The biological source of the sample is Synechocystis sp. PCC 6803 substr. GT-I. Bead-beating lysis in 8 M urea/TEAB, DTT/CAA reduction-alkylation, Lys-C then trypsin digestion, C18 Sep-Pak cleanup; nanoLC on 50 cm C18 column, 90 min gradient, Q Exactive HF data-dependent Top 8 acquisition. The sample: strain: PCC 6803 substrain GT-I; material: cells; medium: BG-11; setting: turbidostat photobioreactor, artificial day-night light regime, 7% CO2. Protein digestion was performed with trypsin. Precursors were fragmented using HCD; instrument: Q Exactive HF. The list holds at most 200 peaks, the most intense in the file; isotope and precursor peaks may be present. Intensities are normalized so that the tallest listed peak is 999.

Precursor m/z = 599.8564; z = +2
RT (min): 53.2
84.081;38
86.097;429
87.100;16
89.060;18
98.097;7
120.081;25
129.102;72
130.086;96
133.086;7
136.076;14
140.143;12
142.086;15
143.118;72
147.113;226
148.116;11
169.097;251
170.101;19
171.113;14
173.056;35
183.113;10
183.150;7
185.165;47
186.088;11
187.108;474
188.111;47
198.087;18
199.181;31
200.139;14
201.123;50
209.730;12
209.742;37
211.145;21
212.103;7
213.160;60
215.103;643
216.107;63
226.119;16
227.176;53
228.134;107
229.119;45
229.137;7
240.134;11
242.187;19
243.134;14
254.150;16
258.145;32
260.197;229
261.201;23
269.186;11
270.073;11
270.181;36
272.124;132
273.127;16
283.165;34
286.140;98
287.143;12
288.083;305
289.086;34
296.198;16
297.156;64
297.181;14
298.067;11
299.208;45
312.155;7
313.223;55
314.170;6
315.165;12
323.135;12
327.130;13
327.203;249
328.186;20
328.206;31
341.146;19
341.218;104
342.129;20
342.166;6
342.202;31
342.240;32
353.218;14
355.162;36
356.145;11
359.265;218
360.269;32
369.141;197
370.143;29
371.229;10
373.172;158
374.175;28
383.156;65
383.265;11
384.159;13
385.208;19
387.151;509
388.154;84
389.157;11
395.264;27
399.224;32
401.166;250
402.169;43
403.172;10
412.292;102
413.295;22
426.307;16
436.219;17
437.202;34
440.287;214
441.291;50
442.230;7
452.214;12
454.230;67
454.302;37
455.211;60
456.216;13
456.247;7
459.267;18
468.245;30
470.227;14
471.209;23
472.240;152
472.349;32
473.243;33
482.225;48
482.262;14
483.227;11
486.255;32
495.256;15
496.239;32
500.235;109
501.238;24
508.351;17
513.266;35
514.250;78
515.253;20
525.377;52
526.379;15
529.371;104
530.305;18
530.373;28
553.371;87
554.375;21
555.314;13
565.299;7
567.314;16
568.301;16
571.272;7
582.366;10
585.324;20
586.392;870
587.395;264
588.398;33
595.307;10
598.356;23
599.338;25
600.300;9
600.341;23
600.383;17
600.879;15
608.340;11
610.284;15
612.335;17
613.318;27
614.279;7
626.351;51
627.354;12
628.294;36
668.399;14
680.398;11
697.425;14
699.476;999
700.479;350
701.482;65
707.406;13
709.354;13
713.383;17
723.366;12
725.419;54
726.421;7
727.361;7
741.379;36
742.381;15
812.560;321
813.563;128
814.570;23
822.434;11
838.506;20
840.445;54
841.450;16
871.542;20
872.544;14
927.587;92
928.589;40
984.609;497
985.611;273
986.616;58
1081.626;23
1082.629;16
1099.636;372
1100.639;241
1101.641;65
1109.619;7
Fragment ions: y1 +K at 147.113, y2 +I at 260.197, y3 +V at 359.265, y4 +I at 472.349, y5 +G at 529.371, y6 +G at 586.392, y7 +L at 699.476, y8 +I at 812.560, y9 +D at 927.587, y10 +G at 984.609, y11 +D at 1099.636, b2 +VD at 215.103, b3 +G at 272.124, b4 +D at 387.151, b5 +I at 500.235, b6 +L at 613.318, b8 +GG at 727.361, b9 +I at 840.445, y1-H2O at 129.102, y1-NH3 at 130.086, y2-H2O at 242.187, y3-NH3 at 342.240, y11-H2O at 1081.626, b4-H2O at 369.141, b5-H2O at 482.225, b6-H2O at 595.307, b8-H2O at 709.354, b9-H2O at 822.434, a2 at 187.108, a5 at 472.240, a6 at 585.324, int(LG-CO) at 143.118, int(LG) at 171.113, int(DG) at 173.056, int(IV-CO) at 185.165, int(IL-CO) at 199.181, int(DI-CO) at 201.123, int(IV) at 213.160, int(IL) at 227.176, int(LGG) at 228.134, int(DI) at 229.119, int(GIV) at 270.181, int(GDI) at 286.140, int(DGD) at 288.083, int(GGIV) at 327.203, int(ILGG) at 341.218, int(DIL) at 342.202, int(GIVI) at 383.265, int(GDIL) at 399.224, int(DGDI) at 401.166, imm K-NH3 at 84.081, imm L/I at 86.097, imm L/I M+1 at 87.100, y1 M+1 at 148.116, a2 M+1 at 188.111, b2 M+1 at 216.107, int(LGG) M+1 at 229.137, y2 M+1 at 261.201, b3 M+1 at 273.127, int(GDI) M+1 at 287.143, int(DGD) M+1 at 289.086, int(GGIV) M+1 at 328.206, y3 M+1 at 360.269, b4-H2O M+1 at 370.143, b4 M+1 at 388.154, b4 M+2 at 389.157, int(DGDI) M+1 at 402.169, int(DGDI) M+2 at 403.172, a5 M+1 at 473.243, b5-H2O M+1 at 483.227, b5 M+1 at 501.238, y5 M+1 at 530.373, y6 M+1 at 587.395, y6 M+2 at 588.398, y7 M+1 at 700.479, y7 M+2 at 701.482, y8 M+1 at 813.563, y8 M+2 at 814.570, b9 M+1 at 841.450, y9 M+1 at 928.589, y10 M+1 at 985.611, y10 M+2 at 986.616, y11-H2O M+1 at 1082.629, y11 M+1 at 1100.639, y11 M+2 at 1101.641
First choice: VDGDILGGIVIK
P(correct): 99%
PTMs: none | Calculated monoisotopic mass: 1197.6969 Da | Backbone bonds with an ion: 11 of 11 | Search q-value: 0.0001 | Protein match: ATP synthase subunit delta (atpH, P27180) | Taxon: Synechocystis sp.